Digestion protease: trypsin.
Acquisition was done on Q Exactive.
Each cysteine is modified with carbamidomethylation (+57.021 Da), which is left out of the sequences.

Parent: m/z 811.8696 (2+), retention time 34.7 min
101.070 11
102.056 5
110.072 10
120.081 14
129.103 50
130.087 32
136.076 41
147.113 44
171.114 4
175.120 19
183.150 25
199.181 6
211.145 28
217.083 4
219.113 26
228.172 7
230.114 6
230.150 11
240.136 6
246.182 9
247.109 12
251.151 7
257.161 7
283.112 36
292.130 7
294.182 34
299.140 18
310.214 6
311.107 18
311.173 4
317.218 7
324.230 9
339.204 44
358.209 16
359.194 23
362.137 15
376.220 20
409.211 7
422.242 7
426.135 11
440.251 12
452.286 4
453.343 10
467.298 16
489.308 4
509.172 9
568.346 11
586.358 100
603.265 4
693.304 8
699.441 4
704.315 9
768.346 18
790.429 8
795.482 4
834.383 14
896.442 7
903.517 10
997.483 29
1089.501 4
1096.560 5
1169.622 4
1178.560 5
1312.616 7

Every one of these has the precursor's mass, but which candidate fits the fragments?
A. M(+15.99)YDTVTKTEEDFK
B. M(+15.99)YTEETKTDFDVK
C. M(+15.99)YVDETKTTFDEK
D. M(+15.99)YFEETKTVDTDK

The answer is A, M(+15.99)YDTVTKTEEDFK. How many b and y ions does each candidate match? 10 for A, 4 for B, 3 for C and 3 for D.

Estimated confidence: almost certain, 99%
Peak annotations: 102.06 E immonium | 120.08 F immonium | 129.10 y1-H2O+ | 130.09 y1-NH3+ | 136.08 Y immonium | 147.11 y1+ | 247.11 b2-CH4SO+ | 283.11 a2+ | 294.18 y2+ | 311.11 b2+ | 359.19 internal-KTE | 362.14 b3-CH4SO+ | 409.21 y3+ | 426.14 b3+ | 509.17 b4-H2O+ | 768.35 y6+ | 896.44 y7+ | 997.48 y8+ | 1096.56 y9+ | 1312.62 y11+
Probable second peptide in the scan: YYQEHLTTAAEAVK [z=2] - 246.18 y2+ | 317.22 y3+ | 790.43 y8+ | 834.38 b6+ | 903.52 y9+ | 1169.62 y11+ | 1178.56 b10+